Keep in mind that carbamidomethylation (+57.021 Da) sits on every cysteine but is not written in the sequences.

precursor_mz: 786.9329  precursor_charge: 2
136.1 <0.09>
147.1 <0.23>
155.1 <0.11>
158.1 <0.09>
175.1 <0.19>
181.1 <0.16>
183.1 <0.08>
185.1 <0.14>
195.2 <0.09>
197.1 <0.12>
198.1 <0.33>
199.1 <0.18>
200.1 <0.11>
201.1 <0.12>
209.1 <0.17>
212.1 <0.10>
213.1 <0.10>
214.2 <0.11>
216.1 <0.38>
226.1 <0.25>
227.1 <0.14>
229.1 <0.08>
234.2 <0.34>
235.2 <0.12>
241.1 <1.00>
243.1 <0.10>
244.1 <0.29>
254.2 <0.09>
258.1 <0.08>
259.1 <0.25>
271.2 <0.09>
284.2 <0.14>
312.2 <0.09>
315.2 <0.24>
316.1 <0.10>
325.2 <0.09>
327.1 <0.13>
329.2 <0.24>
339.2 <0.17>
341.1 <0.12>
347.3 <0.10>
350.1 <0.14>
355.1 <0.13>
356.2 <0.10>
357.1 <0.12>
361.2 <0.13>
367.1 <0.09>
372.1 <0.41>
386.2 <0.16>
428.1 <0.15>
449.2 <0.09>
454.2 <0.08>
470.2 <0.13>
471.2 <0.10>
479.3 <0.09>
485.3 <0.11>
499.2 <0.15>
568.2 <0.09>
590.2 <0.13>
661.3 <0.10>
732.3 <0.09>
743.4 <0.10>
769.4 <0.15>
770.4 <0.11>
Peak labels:
ion	m/z
y1	147.1
y2	234.2
y3	347.3
y6	590.2
y7	661.3
y8	732.3
b2	259.1
b3	372.1
b4	485.3
y2-H2O	216.1
b2-H2O	241.1
b3-NH3	355.1
Assignment: [Carbamyl]-SQLIDKIAAGADISK (prob. 0.85); alternatively something else (prob. 0.15)
Modifications: carbamylation on the N-terminus | Formula: C67H117N19O24 | Precursor error: -0.4 ppm | Residues the ladder does not order: S1-Q2, D5-I7, G10-D12

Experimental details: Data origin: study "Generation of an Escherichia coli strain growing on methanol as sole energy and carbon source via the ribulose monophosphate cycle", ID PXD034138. Origin (species): Escherichia coli. The study compares the proteome of an ancestral methanol-dependent Escherichia coli strain (BW25113 ΔfrmA ΔtpiA expressing mdh, hps and phi) grown on methanol plus pyruvate with that of an evolved synthetic methylotroph grown on methanol alone. Five biological replicate cultures per strain were harvested at mid-exponential phase and analysed by label-free proteomics. Sample conditions: material: cells. The protease used was trypsin. The measurements were made on Orbitrap Fusion Lumos. Fragment masses are of low resolution, good to about 0.5 m/z.